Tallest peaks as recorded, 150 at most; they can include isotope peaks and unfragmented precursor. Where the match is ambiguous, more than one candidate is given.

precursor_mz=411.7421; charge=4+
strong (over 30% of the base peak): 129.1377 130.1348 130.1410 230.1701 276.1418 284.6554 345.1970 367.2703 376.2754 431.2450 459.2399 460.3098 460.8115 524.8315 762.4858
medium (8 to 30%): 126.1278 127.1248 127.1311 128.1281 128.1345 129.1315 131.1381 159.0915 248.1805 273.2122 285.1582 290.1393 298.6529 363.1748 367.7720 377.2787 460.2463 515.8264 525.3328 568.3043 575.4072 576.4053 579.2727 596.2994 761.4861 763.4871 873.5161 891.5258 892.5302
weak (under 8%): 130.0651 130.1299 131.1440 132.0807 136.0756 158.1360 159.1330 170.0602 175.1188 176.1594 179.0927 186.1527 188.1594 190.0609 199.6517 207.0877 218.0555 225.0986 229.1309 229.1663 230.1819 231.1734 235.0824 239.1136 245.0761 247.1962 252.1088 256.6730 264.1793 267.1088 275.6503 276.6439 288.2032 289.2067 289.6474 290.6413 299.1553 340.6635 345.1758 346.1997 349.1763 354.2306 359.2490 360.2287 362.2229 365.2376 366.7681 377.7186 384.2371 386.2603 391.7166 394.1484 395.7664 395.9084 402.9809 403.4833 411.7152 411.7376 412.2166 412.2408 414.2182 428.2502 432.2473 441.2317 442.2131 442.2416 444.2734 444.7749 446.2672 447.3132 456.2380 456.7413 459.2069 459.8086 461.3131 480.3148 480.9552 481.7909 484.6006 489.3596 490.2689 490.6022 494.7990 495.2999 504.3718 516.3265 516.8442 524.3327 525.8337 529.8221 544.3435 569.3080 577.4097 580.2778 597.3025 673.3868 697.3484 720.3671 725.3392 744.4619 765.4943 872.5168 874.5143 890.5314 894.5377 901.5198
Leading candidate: (tmt)-DNHEWK(tmt)K(tmt)
Chance of being right: 0.99
Theoretical neutral mass: 1642.9400 Da
Mass error: -0.4 ppm
Backbone bonds with an ion: 6 of 6
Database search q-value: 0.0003
Protein: Ribonuclease T2 (RNASET2, O00584)
Order not fixed by the main ion series: none
Marked peaks: 376.2754: y1, 367.2703: y2++, 460.3098: y3++, 524.8315: y4++, 395.9084: y5+++, 345.1970: b1, 459.2399: b2, 596.2994: b3, 298.6529: b3++, 725.3392: b4, 363.1748: b4++, 359.2490: y1-NH3, 515.8264: y4-H2O++, 441.2317: b2-H2O, 442.2131: b2-NH3, 579.2727: b3-NH3, 289.6474: b3-H2O++, 290.1393: b3-NH3++, 431.2450: a2, 568.3043: a3, 697.3484: a4, 239.1136: HE-CO internal, 252.1088: NH internal, 267.1088: HE internal, 544.3435: WK(tmt) internal, 673.3868: EWK(tmt) internal, 159.0915: immonium W, 230.1701: cleaved tag, 126.1278: tag reporter, 127.1248: tag reporter, 127.1311: tag reporter, 128.1281: tag reporter, 128.1345: tag reporter, 129.1315: tag reporter, 129.1377: tag reporter, 130.1299: tag reporter, 130.1348: tag reporter, 130.1410: tag reporter, 131.1381: tag reporter, 131.1440: tag reporter, 231.1734: cleaved tag iso1, 290.6413: b3-NH3++ iso1, 299.1553: b3++ iso1, 346.1997: b1 iso1, 367.7720: y2++ iso1, 377.2787: y1 iso1, 432.2473: a2 iso1, 460.2463: b2 iso1, 460.8115: y3++ iso1, 461.3131: y3++ iso2, 516.3265: y4-H2O++ iso1, 525.3328: y4++ iso1, 525.8337: y4++ iso2, 569.3080: a3 iso1, 580.2778: b3-NH3 iso1, 597.3025: b3 iso1

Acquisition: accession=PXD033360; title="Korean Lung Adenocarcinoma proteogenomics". The material is from Homo sapiens. Conditions of this sample: material: lung tissue; clinical group: never-smoker lung adenocarcinoma without EGFR or ALK alteration; extract: tryptic peptides, high-pH reversed-phase fraction, global proteome; fraction: 19. Digestion was done with trypsin. Run on Q Exactive, fragmented with HCD.